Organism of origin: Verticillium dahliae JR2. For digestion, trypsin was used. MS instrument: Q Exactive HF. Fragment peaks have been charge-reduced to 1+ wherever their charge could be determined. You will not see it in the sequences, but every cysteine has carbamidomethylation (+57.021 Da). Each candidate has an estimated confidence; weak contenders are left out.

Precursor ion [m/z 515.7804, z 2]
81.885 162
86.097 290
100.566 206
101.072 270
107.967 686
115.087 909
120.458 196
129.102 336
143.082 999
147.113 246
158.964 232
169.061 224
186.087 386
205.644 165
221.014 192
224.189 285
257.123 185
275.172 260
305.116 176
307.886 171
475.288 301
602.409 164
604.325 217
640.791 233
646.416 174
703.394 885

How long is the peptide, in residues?
Peptide length = 10 residues.

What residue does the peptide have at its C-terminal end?
K, that is, lysine.

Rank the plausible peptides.
AAGQVESLQK
Confidence in the match: confident
Also possible: none in contention

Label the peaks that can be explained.
147.113	y1
275.172	y2
475.288	y4
604.325	y5
703.394	y6
143.082	b2
129.102	y1-H2O
115.087	a2
186.087	GQ internal
257.123	AGQ internal
86.097	imm L/I
101.072	imm Q

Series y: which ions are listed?
y1, y2, y4, y5 and y6.

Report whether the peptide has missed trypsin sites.
No missed cleavages.

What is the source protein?
Uncharacterized protein (BJF96_g2747, A0AA45ANC5), residues 811 to 820; number of other genes with the same peptide: 1.